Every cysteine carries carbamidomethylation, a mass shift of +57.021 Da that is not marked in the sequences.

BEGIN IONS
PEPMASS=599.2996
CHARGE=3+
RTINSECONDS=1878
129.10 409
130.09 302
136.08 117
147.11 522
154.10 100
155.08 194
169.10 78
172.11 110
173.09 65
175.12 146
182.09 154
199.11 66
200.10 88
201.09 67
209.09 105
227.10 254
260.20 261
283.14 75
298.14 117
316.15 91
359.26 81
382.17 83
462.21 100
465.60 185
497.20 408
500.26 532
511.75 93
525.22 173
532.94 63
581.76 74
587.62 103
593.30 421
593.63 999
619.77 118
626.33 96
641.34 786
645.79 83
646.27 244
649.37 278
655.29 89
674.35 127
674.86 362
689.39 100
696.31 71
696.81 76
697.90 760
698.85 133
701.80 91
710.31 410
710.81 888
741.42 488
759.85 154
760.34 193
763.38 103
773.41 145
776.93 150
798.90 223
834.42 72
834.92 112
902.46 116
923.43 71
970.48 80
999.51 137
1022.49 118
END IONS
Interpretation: QAAEDHREEIEEVLK
ID confidence: confident, 99%
Chemical formula: C75H122N22O29; Intensity explained: 57%; Backbone bonds with an ion: 8 of 14; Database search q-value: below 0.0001; Observed mass: 1794.877 Da; Stretches of unproven order: H6-E12
Explained peaks:
- y1-H2O, 129.10
- y1-NH3, 130.09
- y1, 147.11
- a2, 172.11
- internal-AE-CO, 173.09
- b2-H2O, 182.09
- b2, 200.10
- internal-AE, 201.09
- y2, 260.20
- y3, 359.26
- b4-H2O, 382.17
- b5-H2O, 497.20
- b9-NH3++, 525.22
- y13+++, 532.94
- b10-NH3++, 581.76
- precursor-H2O+++, 593.30
- precursor-NH3+++, 593.63
- y10++, 641.34
- b11-H2O++, 645.79
- b11-NH3++, 646.27
- y11++, 698.85
- b12-H2O++, 710.31
- b12-NH3++, 710.81
- b13-H2O++, 759.85
- b13-NH3++, 760.34
- y12++, 763.38
- y13++, 798.90
- y14++, 834.42
- y14++ isotope, 834.92

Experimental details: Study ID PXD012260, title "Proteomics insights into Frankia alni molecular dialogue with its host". Taxon: Frankia alni ACN14a. Experimental condition: strain: ACN14a. Digestion: trypsin. Acquired on Q Exactive.